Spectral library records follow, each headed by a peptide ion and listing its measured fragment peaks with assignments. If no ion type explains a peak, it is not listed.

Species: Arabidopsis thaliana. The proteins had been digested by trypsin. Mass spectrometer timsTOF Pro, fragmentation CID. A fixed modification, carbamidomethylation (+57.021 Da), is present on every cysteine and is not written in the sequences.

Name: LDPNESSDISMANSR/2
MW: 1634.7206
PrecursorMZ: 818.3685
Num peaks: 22
341.149 44 PNE internal
376.198 21 y3
428.185 35 PNES internal
447.238 26 y4
569.267 24 b5
578.280 31 y5
656.294 47 b6
665.314 171 y6
695.326 19 y13-H2O^2+
695.825 23 y13-H2O^2+ iso1
743.328 59 b7
778.400 135 y7
858.359 18 b8
893.439 23 y8
971.445 17 b9
980.457 65 y9
1067.491 82 y10
1196.529 68 y11
1310.597 21 y12
1407.640 999 y13
1522.672 121 y14
1635.746 168 p
ID confidence: 0.99